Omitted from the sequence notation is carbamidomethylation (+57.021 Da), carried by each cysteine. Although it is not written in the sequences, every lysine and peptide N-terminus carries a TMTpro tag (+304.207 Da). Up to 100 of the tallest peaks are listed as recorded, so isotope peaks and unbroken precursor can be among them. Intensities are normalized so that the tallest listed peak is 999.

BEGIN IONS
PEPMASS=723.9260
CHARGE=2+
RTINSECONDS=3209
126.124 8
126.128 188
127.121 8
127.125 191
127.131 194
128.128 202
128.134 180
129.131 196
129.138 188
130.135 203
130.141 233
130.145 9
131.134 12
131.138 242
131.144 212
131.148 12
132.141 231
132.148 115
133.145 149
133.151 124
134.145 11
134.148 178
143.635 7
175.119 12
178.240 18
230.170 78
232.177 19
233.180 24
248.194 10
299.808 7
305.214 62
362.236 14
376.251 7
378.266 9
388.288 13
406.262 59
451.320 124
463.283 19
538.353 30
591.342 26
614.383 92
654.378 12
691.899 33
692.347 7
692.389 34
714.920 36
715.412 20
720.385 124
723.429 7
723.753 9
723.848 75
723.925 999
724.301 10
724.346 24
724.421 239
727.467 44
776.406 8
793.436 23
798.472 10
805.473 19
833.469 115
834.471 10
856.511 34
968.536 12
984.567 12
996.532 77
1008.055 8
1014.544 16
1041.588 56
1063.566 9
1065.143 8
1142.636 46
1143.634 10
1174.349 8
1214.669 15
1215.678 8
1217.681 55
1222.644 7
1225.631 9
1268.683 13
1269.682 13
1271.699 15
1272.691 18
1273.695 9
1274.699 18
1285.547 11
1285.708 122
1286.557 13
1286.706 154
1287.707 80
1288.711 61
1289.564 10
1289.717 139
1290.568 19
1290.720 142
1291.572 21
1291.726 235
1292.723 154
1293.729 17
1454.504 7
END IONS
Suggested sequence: TGQEIYK
Estimated confidence: 0.99
Elemental formula: C53[13C]14H109N11[15N]4O19; Monoisotopic mass: 1445.8375 Da; Error: -0.1 ppm; Protein's organism: Homo sapiens; Neutral mass: 1445.837 Da; Residues the ladder does not order: none
Ion assignments: precursor^2 (723.925), reporter (131.138), precursor^2 M+1 (724.421), reporter (130.141), reporter (132.141), reporter (131.144), reporter (130.135), reporter (128.128), reporter (129.131), reporter (127.131), reporter (127.125), reporter (126.128), reporter (129.138), reporter (128.134), reporter (134.148), reporter (133.145), b4 (720.385), y1 (451.320), reporter (133.151), reporter (132.148), b5 (833.469), y2 (614.383), b6 (996.532), cleaved tag (305.214), b1 (406.262), y6 (1041.588), y3 (727.467), precursor-H2O^2 (714.920), y4 (856.511), a4 (692.389), b3 (591.342), precursor-NH3^2 (715.412), b2 (463.283), a5 (805.473), reporter (131.148), reporter (131.134), y5 (984.567), a6 (968.536), reporter (134.145), b5 M+1 (834.471), a1 (378.266), reporter (130.145), reporter (126.124), reporter (127.121)

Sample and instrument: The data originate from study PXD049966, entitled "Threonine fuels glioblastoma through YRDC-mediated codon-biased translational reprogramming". The biological material was derived from Homo sapiens. Experimental condition: strain: GSC456; material: glioblastoma stem cells; health: glioblastoma; fraction: 04. Proteolysis was carried out with trypsin. Spectra from Orbitrap Fusion Lumos, fragmentation method HCD.